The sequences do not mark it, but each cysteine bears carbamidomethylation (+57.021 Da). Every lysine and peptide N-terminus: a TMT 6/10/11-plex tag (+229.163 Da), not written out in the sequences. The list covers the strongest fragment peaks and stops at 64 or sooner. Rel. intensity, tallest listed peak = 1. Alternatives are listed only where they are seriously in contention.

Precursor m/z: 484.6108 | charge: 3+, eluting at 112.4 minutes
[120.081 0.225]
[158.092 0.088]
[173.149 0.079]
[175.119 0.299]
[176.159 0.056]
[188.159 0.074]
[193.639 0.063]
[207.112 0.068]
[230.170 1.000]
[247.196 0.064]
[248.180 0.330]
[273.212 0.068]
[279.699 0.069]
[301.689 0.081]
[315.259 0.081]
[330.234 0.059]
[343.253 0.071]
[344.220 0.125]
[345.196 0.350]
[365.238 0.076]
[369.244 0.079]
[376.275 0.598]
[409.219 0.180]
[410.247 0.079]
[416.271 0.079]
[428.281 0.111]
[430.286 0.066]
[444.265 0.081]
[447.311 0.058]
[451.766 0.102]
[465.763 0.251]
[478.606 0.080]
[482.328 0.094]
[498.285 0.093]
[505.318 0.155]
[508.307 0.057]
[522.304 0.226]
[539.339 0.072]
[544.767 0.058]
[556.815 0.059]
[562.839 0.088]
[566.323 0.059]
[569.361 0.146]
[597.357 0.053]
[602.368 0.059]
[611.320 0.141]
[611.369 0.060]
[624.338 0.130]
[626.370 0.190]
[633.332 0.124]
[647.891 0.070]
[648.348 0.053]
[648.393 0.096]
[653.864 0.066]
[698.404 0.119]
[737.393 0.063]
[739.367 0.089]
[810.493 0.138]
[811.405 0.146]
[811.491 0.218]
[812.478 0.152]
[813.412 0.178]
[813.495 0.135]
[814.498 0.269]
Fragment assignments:
y1 +R 175.119
y3 +SF 409.219
y4 +L 522.304
y6 +SQ 737.393
b1 2+ +R 193.639
b6 2+ 465.763
y1-NH3 158.092
y5-NH3 633.332
b2-NH3 482.328
b3-NH3 569.361
b4-NH3 698.404
b8-H2O 2+ 556.815
prec-H2O 3+ 478.606
Imm-F 120.081
whole tag 230.170
Best match: RLSESQLSFR, very strong
Mods: only the fixed ones | Chemical formula: C60[13C]4H107N18[15N]O19 | Mass error: +0.7 ppm | Backbone bonds with an ion: 5 of 9 | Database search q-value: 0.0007 | Species: Homo sapiens | Observed mass: 1450.811 Da

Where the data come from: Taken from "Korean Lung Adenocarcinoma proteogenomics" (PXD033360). The sample analysed here came from Homo sapiens. The sample: material: lung tissue; clinical group: never-smoker lung adenocarcinoma without EGFR or ALK alteration; extract: tryptic peptides, high-pH reversed-phase fraction, global proteome; fraction: 22. Proteins were proteolysed with trypsin. Mass spectrometer: Q Exactive. Fragmentation method: HCD.